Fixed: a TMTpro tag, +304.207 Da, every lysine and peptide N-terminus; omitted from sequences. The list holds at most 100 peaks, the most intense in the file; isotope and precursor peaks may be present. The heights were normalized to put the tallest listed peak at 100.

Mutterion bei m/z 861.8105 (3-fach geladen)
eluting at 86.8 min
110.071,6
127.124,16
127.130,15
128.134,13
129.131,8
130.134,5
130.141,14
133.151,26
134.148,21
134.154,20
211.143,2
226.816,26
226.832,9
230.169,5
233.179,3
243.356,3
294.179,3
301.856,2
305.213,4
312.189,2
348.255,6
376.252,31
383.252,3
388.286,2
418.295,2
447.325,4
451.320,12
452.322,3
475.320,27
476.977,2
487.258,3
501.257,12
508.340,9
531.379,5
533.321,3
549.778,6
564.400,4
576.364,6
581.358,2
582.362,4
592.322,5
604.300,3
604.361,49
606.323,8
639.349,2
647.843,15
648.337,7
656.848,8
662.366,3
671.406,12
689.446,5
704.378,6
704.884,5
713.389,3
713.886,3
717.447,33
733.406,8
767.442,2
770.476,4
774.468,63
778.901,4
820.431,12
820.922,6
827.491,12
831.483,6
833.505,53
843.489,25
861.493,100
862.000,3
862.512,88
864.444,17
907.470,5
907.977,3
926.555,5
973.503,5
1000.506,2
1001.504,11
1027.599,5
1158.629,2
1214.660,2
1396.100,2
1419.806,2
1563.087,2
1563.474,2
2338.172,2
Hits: {"LDEAMHPLTLMTVGVYGK": "very strong, 99%"}
Mods: only the fixed ones
Bond coverage: 17 of 17
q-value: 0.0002
Observed mass: 2582.410 Da
Peak labels: 110.071 is immonium H | 127.124 is reporter ion | 127.130 is reporter ion | 128.134 is reporter ion | 129.131 is reporter ion | 130.134 is reporter ion | 130.141 is reporter ion | 133.151 is reporter ion | 134.148 is reporter ion | 134.154 is reporter ion | 294.179 is internal-PLT-H2O | 305.213 is whole tag | 312.189 is internal-PLT | 418.295 is b1 | 451.320 is y1 | 452.322 is y1 13C | 501.257 is b6²⁺ | 508.340 is y2 | 533.321 is b2 | 549.778 is b7²⁺ | 606.323 is b8²⁺ | 647.843 is b9-H2O²⁺ | 656.848 is b9²⁺ | 662.366 is b3 | 671.406 is y3 | 704.378 is b10-H2O²⁺ | 704.884 is b10-H2O²⁺ 13C | 713.389 is b10²⁺ | 713.886 is b10²⁺ 13C | 733.406 is b4 | 770.476 is y4 | 778.901 is b11²⁺ | 820.431 is b12-H2O²⁺ | 827.491 is y5 | 864.444 is b5 | 907.470 is b14²⁺ | 907.977 is b14²⁺ 13C | 926.555 is y6 | 973.503 is a6 | 1001.504 is b6 | 1027.599 is y7 | 1158.629 is y8

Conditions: enzyme=trypsin. Measurements were performed with Orbitrap Fusion Lumos as the instrument.